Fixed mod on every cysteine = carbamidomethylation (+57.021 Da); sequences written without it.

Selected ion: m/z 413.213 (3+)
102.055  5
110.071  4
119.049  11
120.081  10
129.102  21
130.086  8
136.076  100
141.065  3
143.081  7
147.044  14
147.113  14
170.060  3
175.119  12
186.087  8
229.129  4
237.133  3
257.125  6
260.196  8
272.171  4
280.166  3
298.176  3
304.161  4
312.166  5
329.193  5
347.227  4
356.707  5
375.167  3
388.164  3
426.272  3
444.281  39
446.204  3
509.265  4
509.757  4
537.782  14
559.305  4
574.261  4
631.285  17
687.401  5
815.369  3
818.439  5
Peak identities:
129.102 → y1-H2O
130.086 → y1-NH3
136.076 → imm(Y)
143.081 → internal AA
147.113 → y1
186.087 → internal GGA
257.125 → internal GGAA
260.196 → y2
280.166 → internal PSL-H2O
298.176 → internal PSL
347.227 → y3
375.167 → internal MKD
426.272 → y4-H2O
444.281 → y4
446.204 → b9++
509.265 → y10++
537.782 → y11++
559.305 → y5
687.401 → y6
818.439 → y7
Best hit: YGGAAMKDPSLK (confidence 99%)
Elemental formula: C54H88N14O17S
Organism: Marchantia polymorpha
Order not shown by the fragments: G3-A5

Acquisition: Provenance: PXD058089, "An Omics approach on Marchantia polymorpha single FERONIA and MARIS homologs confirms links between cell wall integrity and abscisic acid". The biological source of the sample is Marchantia polymorpha. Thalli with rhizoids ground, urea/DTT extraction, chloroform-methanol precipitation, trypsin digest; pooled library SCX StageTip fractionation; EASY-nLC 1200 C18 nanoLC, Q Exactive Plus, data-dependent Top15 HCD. The enzyme used for digestion was trypsin. Instrument: Q Exactive Plus (fragmentation by HCD).